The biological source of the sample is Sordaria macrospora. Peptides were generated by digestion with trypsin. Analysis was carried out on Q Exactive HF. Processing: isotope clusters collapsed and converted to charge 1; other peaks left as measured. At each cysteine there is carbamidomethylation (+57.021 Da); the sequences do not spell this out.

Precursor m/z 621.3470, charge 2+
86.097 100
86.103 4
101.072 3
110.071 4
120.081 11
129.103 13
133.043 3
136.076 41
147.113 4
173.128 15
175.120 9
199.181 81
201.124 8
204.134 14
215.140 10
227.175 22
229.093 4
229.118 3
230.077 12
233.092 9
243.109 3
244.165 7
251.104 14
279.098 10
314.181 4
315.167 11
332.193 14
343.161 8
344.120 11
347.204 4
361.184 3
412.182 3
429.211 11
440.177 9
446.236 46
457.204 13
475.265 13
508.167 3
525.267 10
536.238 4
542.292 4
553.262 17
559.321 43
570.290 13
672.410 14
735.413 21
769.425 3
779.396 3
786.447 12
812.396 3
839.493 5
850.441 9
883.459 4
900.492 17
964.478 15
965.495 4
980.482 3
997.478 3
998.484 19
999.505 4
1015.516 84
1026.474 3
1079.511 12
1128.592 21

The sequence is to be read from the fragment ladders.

The precursor, m/z 621.3470 with charge state 2+, has neutral mass 1240.679 Da.

y series read C-terminus first; origin at water plus a proton (19.018):
y1 147.113: +128.095 = K
y2 204.134: +57.021 = G
y3 332.193: +128.059 = Q
y4 446.236: +114.043 = N
y5 559.321: +113.085 = L/I
y6 672.410: +113.089 = L/I
y7 786.447: +114.037 = N
y8 900.492: +114.045 = N
y9 1015.516: +115.024 = D
y10 1128.592: +113.076 = L/I
From: last y ion; to: whole peptide (MH+); difference: 113.09 = L/I

For the b series, read from the N-terminus and start from a proton (1.007):
b2 227.175: +226.168 = tentatively L/I + L/I
b? 570.290: +343.115 = a gap of unknown composition

The spectrum is assigned to ILDNNLLNQGK, calculated mass 1240.678 Da. These steps cannot tell L from I.

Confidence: 0.99
Peak assignments:
86.097  immonium L/I
101.072  immonium Q
129.103  y1-H2O
147.113  y1
199.181  a2
201.124  internal-LD-CO
204.134  y2
227.175  b2
229.093  internal-NN
229.118  internal-LD
230.077  internal-DN
243.109  internal-NQ
314.181  y3-H2O
315.167  y3-NH3
332.193  y3
343.161  internal-LDN
344.120  internal-DNN
429.211  y4-NH3
446.236  y4
457.204  internal-LDNN
542.292  y5-NH3
553.262  b5-NH3
559.321  y5
570.290  b5
672.410  y6
769.425  y7-NH3
786.447  y7
883.459  y8-NH3
900.492  y8
998.484  y9-NH3
1015.516  y9
1128.592  y10